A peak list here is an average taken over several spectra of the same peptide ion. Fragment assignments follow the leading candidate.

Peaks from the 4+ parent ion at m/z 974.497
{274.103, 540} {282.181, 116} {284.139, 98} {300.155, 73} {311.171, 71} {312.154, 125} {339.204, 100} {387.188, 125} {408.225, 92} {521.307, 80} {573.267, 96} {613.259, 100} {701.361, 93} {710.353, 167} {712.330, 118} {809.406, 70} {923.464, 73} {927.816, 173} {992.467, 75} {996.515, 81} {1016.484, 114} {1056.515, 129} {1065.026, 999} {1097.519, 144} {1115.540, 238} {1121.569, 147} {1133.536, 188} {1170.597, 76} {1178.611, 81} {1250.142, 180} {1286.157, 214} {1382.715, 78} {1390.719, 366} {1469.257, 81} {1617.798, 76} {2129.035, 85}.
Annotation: y9 (1133.536); y13 (1617.798); y13 2+ (809.406); y15 2+ (923.464); y17 (2129.035); y17 2+ (1065.026); y17 3+ (710.353); y18 2+ (1121.569); y21 2+ (1250.142); y24 2+ (1390.719); b3 (274.103); b4 (387.188); b10 (1016.484); b11 (1115.540); y4-H2O (573.267); y17-NH3 2+ (1056.515); b11-H2O (1097.519); int(PLA) (282.181); int(PW) (284.139); int(GEL) (300.155); int(PVD) (312.154); int(PLAG) (339.204)
Peptide: SGELPVDNFGVPLAGSLIPWIDKQLDNGQSREEWK
Estimated confidence: high
Other candidates: n/a
Modified residues: none
Molecular formula: C175H268N46O55
Monoisotopic mass: 3893.9588 Da
Explained intensity: 75%
Residues the ladder does not order: S1-E3, P5-G10, P12-A14, G15-L17, P19-W20, I21-D22, K23-D26, N27-K35

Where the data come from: Sample from Escherichia coli. Ion dissociation was performed by HCD.